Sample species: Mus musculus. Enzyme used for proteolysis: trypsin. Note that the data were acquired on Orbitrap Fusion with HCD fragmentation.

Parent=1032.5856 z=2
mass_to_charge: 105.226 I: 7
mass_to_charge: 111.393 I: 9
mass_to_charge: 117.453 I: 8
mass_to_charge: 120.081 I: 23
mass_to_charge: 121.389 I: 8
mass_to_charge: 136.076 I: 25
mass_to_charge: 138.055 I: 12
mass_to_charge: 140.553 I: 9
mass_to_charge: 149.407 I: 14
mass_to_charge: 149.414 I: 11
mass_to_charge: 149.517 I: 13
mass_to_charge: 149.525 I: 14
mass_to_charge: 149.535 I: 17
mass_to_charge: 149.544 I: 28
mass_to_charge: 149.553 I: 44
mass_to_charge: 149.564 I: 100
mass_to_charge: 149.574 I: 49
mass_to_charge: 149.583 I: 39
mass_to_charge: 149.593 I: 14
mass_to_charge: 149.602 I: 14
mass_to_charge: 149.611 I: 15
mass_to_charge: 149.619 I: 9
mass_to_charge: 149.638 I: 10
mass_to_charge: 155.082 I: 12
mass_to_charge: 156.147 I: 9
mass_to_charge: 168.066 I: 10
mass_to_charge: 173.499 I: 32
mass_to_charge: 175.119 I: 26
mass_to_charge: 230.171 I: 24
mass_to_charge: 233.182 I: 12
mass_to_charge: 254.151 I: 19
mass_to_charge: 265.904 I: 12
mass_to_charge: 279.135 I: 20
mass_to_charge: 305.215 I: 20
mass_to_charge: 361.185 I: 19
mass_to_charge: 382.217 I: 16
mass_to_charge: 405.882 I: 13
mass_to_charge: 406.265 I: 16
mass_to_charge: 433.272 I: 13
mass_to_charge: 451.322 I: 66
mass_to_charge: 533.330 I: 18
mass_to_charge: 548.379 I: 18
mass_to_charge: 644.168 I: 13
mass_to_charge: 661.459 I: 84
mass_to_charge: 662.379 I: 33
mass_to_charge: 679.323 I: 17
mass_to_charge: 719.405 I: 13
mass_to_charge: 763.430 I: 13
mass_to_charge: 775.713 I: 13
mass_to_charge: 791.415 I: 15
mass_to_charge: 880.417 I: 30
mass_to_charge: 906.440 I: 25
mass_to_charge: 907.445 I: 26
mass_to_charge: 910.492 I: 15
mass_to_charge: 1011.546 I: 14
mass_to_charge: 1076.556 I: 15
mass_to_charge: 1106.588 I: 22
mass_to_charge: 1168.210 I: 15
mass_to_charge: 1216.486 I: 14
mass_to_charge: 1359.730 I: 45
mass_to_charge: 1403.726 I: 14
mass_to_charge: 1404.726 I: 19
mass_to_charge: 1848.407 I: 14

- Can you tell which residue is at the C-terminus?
  K, that is, lysine.

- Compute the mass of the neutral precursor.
  Take the m/z, subtract 1.00728, multiply what remains by 2, and you get 2063.157 Da.

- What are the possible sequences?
  (+304.21)-EVEEN(+0.98)GIVLDPLK(+304.21) 99%

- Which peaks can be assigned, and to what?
  451.322 (y1) | 661.459 (y3) | 533.330 (b2) | 662.379 (b3) | 791.415 (b4) | 906.440 (b5) | 1076.556 (b7) | 1403.726 (b10) | 406.265 (a1) | 305.215 (whole tag) | 907.445 (b5 isotope) | 1404.726 (b10 isotope)

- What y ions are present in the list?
  y1 and y3.

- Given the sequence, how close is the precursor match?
  The theoretical value, m/z 1032.5896, yields a relative error of -3.9 ppm.

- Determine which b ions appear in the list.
  b2, b3, b4, b5, b7 and b10.